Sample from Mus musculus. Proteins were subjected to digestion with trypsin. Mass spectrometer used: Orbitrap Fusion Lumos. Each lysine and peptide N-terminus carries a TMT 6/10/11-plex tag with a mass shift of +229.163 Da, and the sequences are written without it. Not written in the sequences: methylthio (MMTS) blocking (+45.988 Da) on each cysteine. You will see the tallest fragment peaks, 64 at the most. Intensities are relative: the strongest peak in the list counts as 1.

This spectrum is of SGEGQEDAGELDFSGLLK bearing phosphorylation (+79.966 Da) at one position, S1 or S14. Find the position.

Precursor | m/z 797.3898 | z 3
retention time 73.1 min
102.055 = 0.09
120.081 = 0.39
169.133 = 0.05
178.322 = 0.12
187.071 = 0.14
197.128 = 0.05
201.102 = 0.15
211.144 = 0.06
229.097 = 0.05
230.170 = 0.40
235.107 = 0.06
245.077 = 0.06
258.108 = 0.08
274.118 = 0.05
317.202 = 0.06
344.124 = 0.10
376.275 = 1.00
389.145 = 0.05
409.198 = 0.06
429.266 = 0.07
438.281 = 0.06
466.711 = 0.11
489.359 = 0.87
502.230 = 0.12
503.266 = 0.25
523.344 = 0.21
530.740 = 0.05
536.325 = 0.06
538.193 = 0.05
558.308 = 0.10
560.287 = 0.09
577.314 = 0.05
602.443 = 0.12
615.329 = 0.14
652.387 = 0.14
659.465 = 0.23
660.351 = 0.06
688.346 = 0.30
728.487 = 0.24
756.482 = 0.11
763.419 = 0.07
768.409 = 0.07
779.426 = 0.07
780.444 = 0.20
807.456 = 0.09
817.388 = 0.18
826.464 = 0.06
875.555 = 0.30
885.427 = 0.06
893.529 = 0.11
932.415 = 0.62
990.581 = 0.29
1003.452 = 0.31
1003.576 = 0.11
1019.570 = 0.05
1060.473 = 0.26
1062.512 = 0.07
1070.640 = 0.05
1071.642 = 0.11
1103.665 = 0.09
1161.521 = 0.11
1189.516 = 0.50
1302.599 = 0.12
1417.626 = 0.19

b7 at 932.415, b8 at 1003.452 and b10 at 1189.516 will fit S14 but will not fit S1. The site is S14: SGEGQEDAGELDFS(ph)GLLK.

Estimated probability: 0.99
Peak identities: 102.055 is immonium E, 120.081 is immonium F, 187.071 is int(GE), 230.170 is whole tag, 245.077 is int(ED), 258.108 is int(QE), 317.202 is b1, 376.275 is y1, 438.281 is y6-H3PO4++, 489.359 is y2, 503.266 is b3, 560.287 is b4, 602.443 is y3, 659.465 is y4, 660.351 is a5, 688.346 is b5, 728.487 is y5-H3PO4, 817.388 is b6, 826.464 is y5, 875.555 is y6-H3PO4, 932.415 is b7, 990.581 is y7-H3PO4, 1003.452 is b8, 1060.473 is b9, 1103.665 is y8-H3PO4, 1161.521 is a10, 1189.516 is b10, 1302.599 is b11, 1417.626 is b12